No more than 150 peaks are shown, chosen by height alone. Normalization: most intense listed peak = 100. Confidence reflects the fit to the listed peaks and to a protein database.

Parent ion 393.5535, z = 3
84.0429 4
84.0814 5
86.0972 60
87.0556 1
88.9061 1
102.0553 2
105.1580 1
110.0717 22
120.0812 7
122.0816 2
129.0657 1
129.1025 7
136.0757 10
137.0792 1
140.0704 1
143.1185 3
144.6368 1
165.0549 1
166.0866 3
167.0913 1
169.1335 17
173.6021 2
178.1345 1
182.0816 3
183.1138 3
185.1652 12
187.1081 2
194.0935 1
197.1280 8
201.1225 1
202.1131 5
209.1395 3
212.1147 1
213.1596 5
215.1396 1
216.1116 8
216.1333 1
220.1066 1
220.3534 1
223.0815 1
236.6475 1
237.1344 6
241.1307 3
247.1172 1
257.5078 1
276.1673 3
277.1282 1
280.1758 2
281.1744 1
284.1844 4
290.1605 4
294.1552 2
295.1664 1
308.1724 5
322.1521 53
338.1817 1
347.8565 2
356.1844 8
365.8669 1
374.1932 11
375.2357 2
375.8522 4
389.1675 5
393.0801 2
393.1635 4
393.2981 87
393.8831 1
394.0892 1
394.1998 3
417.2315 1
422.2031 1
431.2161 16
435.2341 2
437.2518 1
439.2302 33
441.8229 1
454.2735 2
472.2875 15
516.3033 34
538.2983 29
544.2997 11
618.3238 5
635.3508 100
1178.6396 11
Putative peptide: HVHGLPVTRY
Reliability: 99%
Monoisotopic mass: 1177.6356 Da; Backbone bonds with an ion: 8 of 9; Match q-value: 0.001; Species: Homo sapiens; Measured neutral mass: 1177.639 Da
Peak identities: 86.0972 -> immonium L/I, 110.0717 -> immonium H, 136.0757 -> immonium Y, 137.0792 -> immonium Y M+1, 169.1335 -> int PV-28, 182.0816 -> y1, 183.1138 -> int VT-18, 197.1280 -> int PV, 201.1225 -> int VT, 209.1395 -> a2, 216.1116 -> b4^2, 237.1344 -> b2, 294.1552 -> int VHG, 308.1724 -> int HGL, 338.1817 -> y2, 356.1844 -> b3-18, 374.1932 -> b3, 422.2031 -> y3-17, 431.2161 -> b4, 439.2302 -> y3, 516.3033 -> a5, 538.2983 -> y4, 544.2997 -> b5, 618.3238 -> y5-17, 635.3508 -> y5, 1178.6396 -> precursor

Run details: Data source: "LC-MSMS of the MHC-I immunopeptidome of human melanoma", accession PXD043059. Organism(s): Homo sapiens. Sample conditions: extract: MHC class I immunoprecipitated peptides. There was no protease digestion in this experiment. Note that the instrument was orbitrap.